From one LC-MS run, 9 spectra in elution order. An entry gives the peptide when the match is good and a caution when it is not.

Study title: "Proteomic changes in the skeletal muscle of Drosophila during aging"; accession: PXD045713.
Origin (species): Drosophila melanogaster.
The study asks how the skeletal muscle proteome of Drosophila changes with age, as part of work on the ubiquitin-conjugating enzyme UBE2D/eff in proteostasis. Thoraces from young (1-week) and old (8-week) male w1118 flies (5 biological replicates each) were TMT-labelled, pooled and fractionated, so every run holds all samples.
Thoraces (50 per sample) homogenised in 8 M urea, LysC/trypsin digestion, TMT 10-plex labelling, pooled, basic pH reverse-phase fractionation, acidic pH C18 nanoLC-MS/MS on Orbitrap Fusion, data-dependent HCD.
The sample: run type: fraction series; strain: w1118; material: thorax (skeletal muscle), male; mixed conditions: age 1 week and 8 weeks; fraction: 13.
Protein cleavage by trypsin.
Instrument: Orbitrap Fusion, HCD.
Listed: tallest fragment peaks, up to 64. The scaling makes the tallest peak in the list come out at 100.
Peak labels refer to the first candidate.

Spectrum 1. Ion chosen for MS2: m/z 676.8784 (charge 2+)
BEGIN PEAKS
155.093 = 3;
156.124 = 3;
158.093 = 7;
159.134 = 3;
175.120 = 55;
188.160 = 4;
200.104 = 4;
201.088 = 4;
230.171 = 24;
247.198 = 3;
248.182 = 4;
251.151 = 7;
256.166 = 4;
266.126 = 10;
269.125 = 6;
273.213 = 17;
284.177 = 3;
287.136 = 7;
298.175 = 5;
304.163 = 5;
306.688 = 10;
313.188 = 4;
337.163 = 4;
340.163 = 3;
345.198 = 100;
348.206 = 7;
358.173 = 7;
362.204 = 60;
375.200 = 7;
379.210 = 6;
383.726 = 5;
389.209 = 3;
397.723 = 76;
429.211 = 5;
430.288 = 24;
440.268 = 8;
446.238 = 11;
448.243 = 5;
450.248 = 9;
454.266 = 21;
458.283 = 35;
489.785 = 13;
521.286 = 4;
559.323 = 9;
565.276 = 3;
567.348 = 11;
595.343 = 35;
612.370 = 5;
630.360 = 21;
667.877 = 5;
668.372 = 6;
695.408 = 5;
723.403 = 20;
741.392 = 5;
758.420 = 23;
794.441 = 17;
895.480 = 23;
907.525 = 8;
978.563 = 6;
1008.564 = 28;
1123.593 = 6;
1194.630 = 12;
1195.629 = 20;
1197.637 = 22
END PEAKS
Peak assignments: 158.09 = y1-NH3; 175.12 = y1; 200.10 = int. QA; 201.09 = int. AE; 230.17 = intact tag; 251.15 = int. IH; 256.17 = int. ALA; 266.13 = int. HQ; 287.14 = y2-NH3; 304.16 = y2; 313.19 = int. QAL; 337.16 = int. HQA; 345.20 = b1; 358.17 = y3-NH3; 375.20 = y3; 379.21 = int. IHQ; 389.21 = b5-NH3^2; 397.72 = b5^2; 429.21 = y4-NH3; 430.29 = a2; 440.27 = b2-H2O; 446.24 = y4; 448.24 = y8^2; 450.25 = int. IHQA; 454.27 = b6^2; 458.28 = b2; 489.79 = b7^2; 559.32 = y5; 567.35 = a3; 595.34 = b3; 630.36 = y6; 667.88 = precursor-H2O^2; 668.37 = precursor-NH3^2; 695.41 = a4; 723.40 = b4; 741.39 = y7-NH3; 758.42 = y7; 794.44 = b5; 895.48 = y8; 907.53 = b6; 978.56 = b7; 1008.56 = y9
Top candidate: [TMT6plex]-DIHQALAAER (prob. 99%)
Calculated monoisotopic mass: 1351.7411 Da
Order not fixed by the main ion series: none

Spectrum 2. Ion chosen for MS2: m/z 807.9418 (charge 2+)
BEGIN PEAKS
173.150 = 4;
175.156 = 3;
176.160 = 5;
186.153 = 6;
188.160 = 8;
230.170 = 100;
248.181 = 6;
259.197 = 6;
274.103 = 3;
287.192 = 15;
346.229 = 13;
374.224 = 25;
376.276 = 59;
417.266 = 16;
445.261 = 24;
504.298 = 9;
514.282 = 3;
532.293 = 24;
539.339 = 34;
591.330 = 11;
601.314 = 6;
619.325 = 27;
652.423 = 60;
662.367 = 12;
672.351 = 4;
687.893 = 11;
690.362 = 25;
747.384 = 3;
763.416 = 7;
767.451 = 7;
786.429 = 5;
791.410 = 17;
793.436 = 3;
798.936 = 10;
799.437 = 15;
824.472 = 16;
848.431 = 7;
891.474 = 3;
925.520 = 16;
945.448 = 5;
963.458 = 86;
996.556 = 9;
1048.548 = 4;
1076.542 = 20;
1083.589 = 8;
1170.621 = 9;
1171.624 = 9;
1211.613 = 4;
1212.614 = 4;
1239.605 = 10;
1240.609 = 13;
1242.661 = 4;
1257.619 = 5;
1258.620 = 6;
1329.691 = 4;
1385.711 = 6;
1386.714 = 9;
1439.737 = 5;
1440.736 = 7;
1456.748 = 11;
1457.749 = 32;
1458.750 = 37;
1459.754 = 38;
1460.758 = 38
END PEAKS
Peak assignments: 230.17 = intact tag; 259.20 = a1; 274.10 = int. TGD; 287.19 = b1; 346.23 = a2; 374.22 = b2; 376.28 = y1; 417.27 = a3; 445.26 = b3; 504.30 = a4; 514.28 = b4-H2O; 532.29 = b4; 539.34 = y2; 591.33 = a5; 601.31 = b5-H2O; 619.33 = b5; 652.42 = y3; 662.37 = a6; 672.35 = b6-H2O; 690.36 = b6; 763.42 = a7; 767.45 = y4; 791.41 = b7; 798.94 = precursor-H2O^2; 799.44 = precursor-H2O^2 iso1; 824.47 = y5; 848.43 = b8; 925.52 = y6; 945.45 = b9-H2O; 963.46 = b9; 996.56 = y7; 1048.55 = a10; 1076.54 = b10; 1083.59 = y8; 1170.62 = y9; 1171.62 = y9 iso1; 1211.61 = a11; 1212.61 = a11 iso1; 1239.61 = b11; 1240.61 = b11 iso1
Top candidate: [TMT6plex]-GSASSATGDLYK[TMT6plex] (prob. 99%)
Calculated monoisotopic mass: 1613.8666 Da
Order not fixed by the main ion series: none

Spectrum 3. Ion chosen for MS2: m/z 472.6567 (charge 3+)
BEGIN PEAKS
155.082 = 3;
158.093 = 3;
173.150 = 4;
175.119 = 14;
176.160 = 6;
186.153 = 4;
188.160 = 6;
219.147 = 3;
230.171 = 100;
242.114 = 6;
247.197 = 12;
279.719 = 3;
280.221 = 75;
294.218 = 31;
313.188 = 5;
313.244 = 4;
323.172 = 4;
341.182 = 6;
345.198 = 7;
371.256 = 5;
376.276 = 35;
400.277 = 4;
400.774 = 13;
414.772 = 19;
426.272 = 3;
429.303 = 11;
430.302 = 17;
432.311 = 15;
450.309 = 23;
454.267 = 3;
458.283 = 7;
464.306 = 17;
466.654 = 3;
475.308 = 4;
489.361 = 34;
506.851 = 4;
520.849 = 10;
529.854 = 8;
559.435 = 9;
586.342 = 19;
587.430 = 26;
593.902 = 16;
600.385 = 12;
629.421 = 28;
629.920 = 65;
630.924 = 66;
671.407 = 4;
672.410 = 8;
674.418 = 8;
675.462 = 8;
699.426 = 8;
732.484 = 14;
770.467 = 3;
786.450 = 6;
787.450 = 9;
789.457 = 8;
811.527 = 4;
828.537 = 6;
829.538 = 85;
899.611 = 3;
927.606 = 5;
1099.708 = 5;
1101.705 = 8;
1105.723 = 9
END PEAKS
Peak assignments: 230.17 = intact tag; 242.11 = int. PGS; 294.22 = b1^2; 341.18 = int. PGSV; 371.26 = b3^2; 376.28 = y1; 414.77 = b4^2; 454.27 = int. PGSVL; 464.31 = b5^2; 466.65 = precursor-H2O^3; 489.36 = y2; 520.85 = b6^2; 559.44 = a1; 587.43 = b1; 675.46 = y4; 732.48 = y5; 811.53 = y6-H2O; 828.54 = b4; 829.54 = y6; 899.61 = a5; 927.61 = b5
Top candidate: [TMT6plex]-K[TMT6plex]PGSVLK[TMT6plex] (prob. 75%); [TMT6plex]-K[TMT6plex]PGSVIK[TMT6plex] (prob. 20%)
These differ only by I and L, which have the same mass.

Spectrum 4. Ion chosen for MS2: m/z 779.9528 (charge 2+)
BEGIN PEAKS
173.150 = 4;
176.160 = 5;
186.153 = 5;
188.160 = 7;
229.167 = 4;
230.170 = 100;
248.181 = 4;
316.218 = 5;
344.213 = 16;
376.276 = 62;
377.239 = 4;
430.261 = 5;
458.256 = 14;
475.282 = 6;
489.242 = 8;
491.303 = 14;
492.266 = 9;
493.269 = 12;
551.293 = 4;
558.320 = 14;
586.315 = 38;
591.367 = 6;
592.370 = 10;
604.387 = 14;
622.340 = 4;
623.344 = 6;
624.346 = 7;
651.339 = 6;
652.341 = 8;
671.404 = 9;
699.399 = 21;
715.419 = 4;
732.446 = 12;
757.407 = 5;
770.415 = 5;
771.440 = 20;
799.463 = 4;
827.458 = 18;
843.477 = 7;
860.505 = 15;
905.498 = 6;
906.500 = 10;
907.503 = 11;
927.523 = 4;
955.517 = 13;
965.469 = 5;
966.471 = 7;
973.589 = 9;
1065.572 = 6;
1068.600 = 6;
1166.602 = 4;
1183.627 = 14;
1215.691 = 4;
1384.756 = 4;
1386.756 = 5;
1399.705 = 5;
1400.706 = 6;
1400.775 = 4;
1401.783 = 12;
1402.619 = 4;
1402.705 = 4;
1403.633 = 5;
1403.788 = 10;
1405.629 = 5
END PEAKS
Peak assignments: 230.17 = intact tag; 316.22 = a1; 344.21 = b1; 376.28 = y1; 430.26 = a2; 458.26 = b2; 491.30 = y2; 558.32 = a3; 586.32 = b3; 604.39 = y3; 671.40 = a4; 699.40 = b4; 715.42 = y4-NH3; 732.45 = y4; 771.44 = precursor-NH3^2; 799.46 = a5; 827.46 = b5; 843.48 = y5-NH3; 860.51 = y5; 927.52 = a6; 955.52 = b6; 973.59 = y6; 1068.60 = b7; 1166.60 = b8-NH3; 1183.63 = b8; 1215.69 = y8
Top candidate: [TMT6plex]-NNQIQQLDK[TMT6plex] (prob. 99%)
Calculated monoisotopic mass: 1557.8881 Da
Order not fixed by the main ion series: none

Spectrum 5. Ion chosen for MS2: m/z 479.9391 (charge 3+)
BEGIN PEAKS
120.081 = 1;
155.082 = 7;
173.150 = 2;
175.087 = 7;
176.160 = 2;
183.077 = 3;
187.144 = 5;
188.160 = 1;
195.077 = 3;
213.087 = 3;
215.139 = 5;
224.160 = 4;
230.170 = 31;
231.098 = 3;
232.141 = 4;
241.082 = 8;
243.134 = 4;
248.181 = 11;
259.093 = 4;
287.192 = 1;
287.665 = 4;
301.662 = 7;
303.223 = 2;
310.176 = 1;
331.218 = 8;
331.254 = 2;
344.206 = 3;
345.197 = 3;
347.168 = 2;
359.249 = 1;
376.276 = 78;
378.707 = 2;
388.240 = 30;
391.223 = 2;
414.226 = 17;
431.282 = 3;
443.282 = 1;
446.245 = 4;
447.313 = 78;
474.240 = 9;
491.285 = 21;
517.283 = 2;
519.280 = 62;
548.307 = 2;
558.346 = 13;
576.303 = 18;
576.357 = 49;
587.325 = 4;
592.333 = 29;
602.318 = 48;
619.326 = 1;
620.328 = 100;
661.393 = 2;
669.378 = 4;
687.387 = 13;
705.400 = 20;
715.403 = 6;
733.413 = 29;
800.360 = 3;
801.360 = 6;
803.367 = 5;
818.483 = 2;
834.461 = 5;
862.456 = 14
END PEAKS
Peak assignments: 187.14 = int. TL-CO; 215.14 = int. TL; 224.16 = y2^2; 230.17 = intact tag; 231.10 = int. EE-CO; 241.08 = int. EE-H2O; 243.13 = int. LE; 259.09 = int. EE; 303.22 = a1; 331.22 = b1; 359.25 = y1-NH3; 376.28 = y1; 388.24 = b2; 447.31 = y2; 491.29 = a3; 519.28 = b3; 558.35 = y3-H2O; 576.36 = y3; 592.33 = a4; 602.32 = b4-H2O; 620.33 = b4; 687.39 = y4-H2O; 705.40 = y4; 715.40 = b5-H2O; 733.41 = b5; 818.48 = y5; 834.46 = a6; 862.46 = b6
Top candidate: [TMT6plex]-TGMTLEEAK[TMT6plex] (prob. 99%)
Calculated monoisotopic mass: 1436.7951 Da
Order not fixed by the main ion series: none

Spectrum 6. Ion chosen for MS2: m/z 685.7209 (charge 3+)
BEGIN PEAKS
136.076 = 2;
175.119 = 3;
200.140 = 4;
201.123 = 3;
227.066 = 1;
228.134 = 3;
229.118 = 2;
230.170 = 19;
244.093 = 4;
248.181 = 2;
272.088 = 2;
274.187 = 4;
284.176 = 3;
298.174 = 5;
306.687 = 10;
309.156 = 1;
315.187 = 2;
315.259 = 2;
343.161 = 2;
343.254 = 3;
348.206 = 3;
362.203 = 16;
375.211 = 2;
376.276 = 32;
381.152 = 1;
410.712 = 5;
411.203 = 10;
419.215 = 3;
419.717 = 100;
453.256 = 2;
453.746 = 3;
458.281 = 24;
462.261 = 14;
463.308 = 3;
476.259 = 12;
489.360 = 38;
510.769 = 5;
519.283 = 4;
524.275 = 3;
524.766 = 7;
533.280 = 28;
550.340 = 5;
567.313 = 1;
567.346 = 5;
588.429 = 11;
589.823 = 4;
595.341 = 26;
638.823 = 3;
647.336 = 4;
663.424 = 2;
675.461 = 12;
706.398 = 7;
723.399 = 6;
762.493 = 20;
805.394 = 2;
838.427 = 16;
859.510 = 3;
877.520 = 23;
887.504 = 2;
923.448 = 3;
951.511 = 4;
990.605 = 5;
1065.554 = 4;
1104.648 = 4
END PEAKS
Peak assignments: 200.14 = int. IN-CO; 201.12 = int. DI-CO; 228.13 = int. IN; 229.12 = int. DI; 230.17 = intact tag; 244.09 = int. QD; 298.17 = b3^2; 315.26 = a1; 343.16 = int. DIN; 343.25 = b1; 362.20 = b4^2; 376.28 = y1; 381.15 = int. DHQ; 410.71 = b5-H2O^2; 411.20 = b5-NH3^2; 419.72 = b5^2; 458.28 = b2; 476.26 = b6^2; 489.36 = y2; 524.28 = b7-H2O^2; 524.77 = b7-NH3^2; 533.28 = b7^2; 567.35 = a3; 588.43 = y3; 589.82 = b8^2; 595.34 = b3; 638.82 = b9-NH3^2; 647.34 = b9^2; 675.46 = y4; 723.40 = b4; 762.49 = y5; 838.43 = b5; 859.51 = y6-H2O; 877.52 = y6; 951.51 = b6; 990.61 = y7; 1065.55 = b7; 1104.65 = y8
Top candidate: [TMT6plex]-IDHQDINIDSSVLK[TMT6plex] (prob. 99%)
Calculated monoisotopic mass: 2054.1414 Da
Order not fixed by the main ion series: none

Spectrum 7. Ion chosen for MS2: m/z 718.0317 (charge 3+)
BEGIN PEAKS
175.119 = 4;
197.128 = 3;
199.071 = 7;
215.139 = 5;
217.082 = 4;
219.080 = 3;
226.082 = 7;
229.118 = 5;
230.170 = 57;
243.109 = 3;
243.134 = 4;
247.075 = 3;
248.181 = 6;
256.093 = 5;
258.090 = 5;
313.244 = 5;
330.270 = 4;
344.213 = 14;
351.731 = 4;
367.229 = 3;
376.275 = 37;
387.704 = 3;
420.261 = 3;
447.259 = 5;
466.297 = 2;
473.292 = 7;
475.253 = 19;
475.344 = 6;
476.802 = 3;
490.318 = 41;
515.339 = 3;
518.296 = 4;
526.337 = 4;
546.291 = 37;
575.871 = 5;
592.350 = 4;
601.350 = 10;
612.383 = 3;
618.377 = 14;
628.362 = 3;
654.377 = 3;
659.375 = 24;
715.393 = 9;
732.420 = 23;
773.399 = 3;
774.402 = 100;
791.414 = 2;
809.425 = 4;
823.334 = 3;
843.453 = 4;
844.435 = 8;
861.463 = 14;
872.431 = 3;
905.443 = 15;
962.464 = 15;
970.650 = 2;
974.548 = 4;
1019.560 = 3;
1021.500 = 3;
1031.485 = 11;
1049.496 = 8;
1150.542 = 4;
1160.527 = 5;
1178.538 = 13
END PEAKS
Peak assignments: 199.07 = int. SE-H2O; 215.14 = int. EL-CO; 217.08 = int. SE; 219.08 = int. DM-CO; 229.12 = int. LD; 230.17 = intact tag; 243.11 = int. NQ; 243.13 = int. EL; 247.08 = int. DM; 344.21 = b1; 376.28 = y1; 447.26 = a2; 473.29 = y2-NH3; 475.25 = b2; 490.32 = y2; 518.30 = a3; 546.29 = b3; 601.35 = y3-NH3; 618.38 = y3; 659.38 = b4; 715.39 = y4-NH3; 732.42 = y4; 774.40 = b5; 843.45 = y5-H2O; 844.44 = y5-NH3; 861.46 = y5; 905.44 = b6; 962.46 = b7; 974.55 = y6; 1021.50 = a8; 1031.49 = b8-H2O; 1049.50 = b8; 1150.54 = a9; 1160.53 = b9-H2O; 1178.54 = b9
Top candidate: [TMT6plex]-NMALDMGSELENQNK[TMT6plex] (prob. 99%)
Calculated monoisotopic mass: 2151.0706 Da
Order not fixed by the main ion series: none

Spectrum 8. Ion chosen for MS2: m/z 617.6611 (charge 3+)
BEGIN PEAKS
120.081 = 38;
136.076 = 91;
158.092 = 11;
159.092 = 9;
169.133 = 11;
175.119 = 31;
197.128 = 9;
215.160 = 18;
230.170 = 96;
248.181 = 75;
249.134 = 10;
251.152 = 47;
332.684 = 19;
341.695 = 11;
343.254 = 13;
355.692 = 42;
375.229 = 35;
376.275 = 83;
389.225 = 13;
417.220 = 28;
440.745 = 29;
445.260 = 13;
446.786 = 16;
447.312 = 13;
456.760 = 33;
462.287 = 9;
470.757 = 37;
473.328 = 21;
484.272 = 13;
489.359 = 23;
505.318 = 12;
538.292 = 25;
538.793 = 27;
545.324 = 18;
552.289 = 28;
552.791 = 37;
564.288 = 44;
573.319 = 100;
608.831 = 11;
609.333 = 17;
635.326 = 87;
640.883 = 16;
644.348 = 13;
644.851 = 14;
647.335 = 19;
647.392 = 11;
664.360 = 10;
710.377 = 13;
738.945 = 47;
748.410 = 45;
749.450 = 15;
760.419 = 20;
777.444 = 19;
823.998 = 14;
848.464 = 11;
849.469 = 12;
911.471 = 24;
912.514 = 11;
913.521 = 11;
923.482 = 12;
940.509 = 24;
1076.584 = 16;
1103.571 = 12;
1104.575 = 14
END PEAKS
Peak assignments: 120.08 = F immonium; 136.08 = Y immonium; 158.09 = y1-NH3; 175.12 = y1; 230.17 = intact tag; 251.15 = b2^2; 332.68 = b3^2; 389.23 = b4^2; 417.22 = y4; 470.76 = b5^2; 484.27 = b2-NH3; 552.29 = b6^2; 552.79 = b6^2 iso1; 564.29 = y5; 608.83 = b7^2; 635.33 = y6; 644.35 = b8^2; 644.85 = b8^2 iso1; 647.34 = b3-NH3; 664.36 = b3; 748.41 = y7; 749.45 = a4; 760.42 = b4-NH3; 777.44 = b4; 911.47 = y8; 912.51 = a5; 913.52 = a5 iso1; 923.48 = b5-NH3; 940.51 = b5; 1103.57 = b6; 1104.58 = b6 iso1
Top candidate: [TMT6plex]-RDYIYYLAFGNAR (prob. 99%)
Calculated monoisotopic mass: 1849.9678 Da
Order not fixed by the main ion series: R1-D2, G10-A12

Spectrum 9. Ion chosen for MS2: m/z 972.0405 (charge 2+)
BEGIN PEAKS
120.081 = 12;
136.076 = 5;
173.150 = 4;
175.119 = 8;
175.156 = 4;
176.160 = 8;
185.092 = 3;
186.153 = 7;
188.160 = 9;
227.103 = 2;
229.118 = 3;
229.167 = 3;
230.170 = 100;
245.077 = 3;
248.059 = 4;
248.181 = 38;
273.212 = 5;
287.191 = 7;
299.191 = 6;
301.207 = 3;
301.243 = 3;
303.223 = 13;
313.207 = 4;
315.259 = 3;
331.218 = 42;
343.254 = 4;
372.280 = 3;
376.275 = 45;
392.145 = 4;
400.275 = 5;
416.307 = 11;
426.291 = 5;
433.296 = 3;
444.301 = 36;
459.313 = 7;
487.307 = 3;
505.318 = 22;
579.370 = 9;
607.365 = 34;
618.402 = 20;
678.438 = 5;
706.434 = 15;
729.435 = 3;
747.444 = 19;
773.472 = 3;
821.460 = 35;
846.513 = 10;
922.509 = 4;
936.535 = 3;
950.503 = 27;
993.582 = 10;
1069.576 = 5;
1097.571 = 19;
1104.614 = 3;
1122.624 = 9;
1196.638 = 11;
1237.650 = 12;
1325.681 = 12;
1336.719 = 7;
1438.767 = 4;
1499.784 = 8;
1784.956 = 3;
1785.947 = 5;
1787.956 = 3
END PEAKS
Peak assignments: 120.08 = F immonium; 136.08 = Y immonium; 229.12 = int. VE; 230.17 = intact tag; 245.08 = int. DE; 303.22 = a1; 331.22 = b1; 376.28 = y1; 392.15 = int. DEF; 416.31 = a2; 426.29 = b2-H2O; 444.30 = b2; 487.31 = y2-H2O; 505.32 = y2; 579.37 = a3; 607.37 = b3; 618.40 = y3; 678.44 = a4; 706.43 = b4; 729.44 = y4-H2O; 747.44 = y4; 821.46 = b5; 846.51 = y5; 922.51 = a6; 950.50 = b6; 993.58 = y6; 1069.58 = a7; 1097.57 = b7; 1104.61 = y7-H2O; 1122.62 = y7; 1196.64 = b8; 1237.65 = y8; 1325.68 = b9; 1336.72 = y9; 1438.77 = b10; 1499.78 = y10
Top candidate: [TMT6plex]-TIYVDEFVEIEK[TMT6plex] (prob. 99%)
Calculated monoisotopic mass: 1942.0705 Da
Order not fixed by the main ion series: none